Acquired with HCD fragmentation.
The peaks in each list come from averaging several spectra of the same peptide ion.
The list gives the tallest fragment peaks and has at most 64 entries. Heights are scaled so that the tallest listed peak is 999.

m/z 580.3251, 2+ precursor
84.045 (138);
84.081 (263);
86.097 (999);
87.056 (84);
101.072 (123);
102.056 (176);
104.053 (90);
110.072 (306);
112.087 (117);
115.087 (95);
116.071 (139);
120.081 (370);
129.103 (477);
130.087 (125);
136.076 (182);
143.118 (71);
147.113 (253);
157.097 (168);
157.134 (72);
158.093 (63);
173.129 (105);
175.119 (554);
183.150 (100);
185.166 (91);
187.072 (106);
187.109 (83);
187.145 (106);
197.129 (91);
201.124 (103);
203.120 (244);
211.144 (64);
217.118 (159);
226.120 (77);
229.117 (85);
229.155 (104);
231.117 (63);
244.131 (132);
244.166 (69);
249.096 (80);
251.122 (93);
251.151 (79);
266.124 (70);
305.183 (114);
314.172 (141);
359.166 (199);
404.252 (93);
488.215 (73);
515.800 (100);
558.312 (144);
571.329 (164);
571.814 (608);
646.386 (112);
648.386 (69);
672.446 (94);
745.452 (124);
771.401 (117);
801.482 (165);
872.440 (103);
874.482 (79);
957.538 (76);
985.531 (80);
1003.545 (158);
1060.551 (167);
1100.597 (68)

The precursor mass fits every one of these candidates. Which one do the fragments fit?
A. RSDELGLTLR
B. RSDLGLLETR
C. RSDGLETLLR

Select A (RSDELGLTLR).

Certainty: 99%
Peak assignments:
| m/z | ion |
|---|---|
| 84.045 | imm E-H2O |
| 86.097 | imm L/I |
| 102.056 | imm E |
| 112.087 | imm R-NH3 |
| 158.093 | y1-NH3 |
| 175.119 | y1 |
| 359.166 | b3 |
| 488.215 | b4 |
| 571.329 | precursor-H2O(2+) |
| 571.814 | precursor-NH3(2+) |
| 672.446 | y6 |
| 771.401 | b7 |
| 801.482 | y7 |
| 872.440 | b8 |
| 957.538 | a9 |
| 985.531 | b9 |
| 1003.545 | y9 |